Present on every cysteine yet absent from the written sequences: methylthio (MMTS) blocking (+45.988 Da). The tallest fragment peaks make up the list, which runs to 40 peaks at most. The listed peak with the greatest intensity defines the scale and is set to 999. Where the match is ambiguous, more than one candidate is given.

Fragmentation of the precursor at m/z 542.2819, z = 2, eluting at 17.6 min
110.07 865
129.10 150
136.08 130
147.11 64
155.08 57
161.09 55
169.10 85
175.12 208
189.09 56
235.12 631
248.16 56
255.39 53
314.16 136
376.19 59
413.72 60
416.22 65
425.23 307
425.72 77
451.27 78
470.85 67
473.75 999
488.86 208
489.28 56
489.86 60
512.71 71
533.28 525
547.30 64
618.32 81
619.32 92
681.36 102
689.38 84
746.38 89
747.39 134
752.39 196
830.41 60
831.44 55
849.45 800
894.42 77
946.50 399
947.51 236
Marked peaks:
y1 +R	175.12
y3 +IY	451.27
y5 +TE	681.36
y6 +A	752.39
y7 +P	849.45
y7 2+	425.23
y8 +P	946.50
y8 2+	473.75
b2 +HP	235.12
b7	746.38
y7-H2O	831.44
y7-H2O 2+	416.22
b3-H2O	314.16
parent-H2O 2+	533.28
internal PA	169.10
imm. H	110.07
imm. Y	136.08
Sequence: HPPATEIYR
Est. probability: 0.99
Mods: none
Elemental formula: C49H74N14O14
Intensity explained: 74%
Observed mass: 1082.549 Da

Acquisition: enzyme=trypsin. Spectra were recorded on Orbitrap Exploris 480 using HCD fragmentation.